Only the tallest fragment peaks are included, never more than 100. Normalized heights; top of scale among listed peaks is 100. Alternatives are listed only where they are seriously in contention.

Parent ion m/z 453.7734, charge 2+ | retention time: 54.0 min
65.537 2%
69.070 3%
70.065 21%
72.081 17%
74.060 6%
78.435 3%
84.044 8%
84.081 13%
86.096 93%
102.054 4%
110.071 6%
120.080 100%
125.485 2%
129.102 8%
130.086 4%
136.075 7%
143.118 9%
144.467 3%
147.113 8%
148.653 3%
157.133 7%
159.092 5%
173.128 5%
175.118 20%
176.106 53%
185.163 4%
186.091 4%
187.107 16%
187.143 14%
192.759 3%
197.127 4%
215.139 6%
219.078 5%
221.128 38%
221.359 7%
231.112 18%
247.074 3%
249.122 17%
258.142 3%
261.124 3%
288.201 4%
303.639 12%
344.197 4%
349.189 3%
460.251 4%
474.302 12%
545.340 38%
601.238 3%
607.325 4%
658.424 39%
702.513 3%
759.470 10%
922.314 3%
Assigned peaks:
m/z 120.080: F immonium
m/z 86.096: L/I immonium
m/z 658.424: y5
m/z 221.128: a2
m/z 545.340: y4
m/z 175.118: y1
m/z 231.112: b2-H2O
m/z 249.122: b2
m/z 84.081: K-NH3 immonium
m/z 84.044: E-H2O immonium
m/z 74.060: a1
m/z 288.201: y2
m/z 344.197: b3-H2O
m/z 102.054: E immonium
m/z 258.142: int(KE)
Top hit: TFIKELR
Posterior probability: 85%
Lower-ranked matches: other - 15%
Elemental formula: C42H71N11O11
Calculated mass: 905.5335 Da
Precursor mass error: -1.3 ppm
Backbone bonds with an ion: 4 of 6
Source protein: Lysine-specific demethylase 7A (KDM7A, Q6ZMT4)
Position in protein: 121-127
Protein's organism: Homo sapiens
Observed mass: 905.532 Da
Stretches of unproven order: T1-F2, K4-E5

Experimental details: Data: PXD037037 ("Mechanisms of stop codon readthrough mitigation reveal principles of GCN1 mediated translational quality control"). The study's record names Caenorhabditis elegans and Homo sapiens. The protein sample was treated with trypsin for digestion. Acquired on Q Exactive HF with HCD.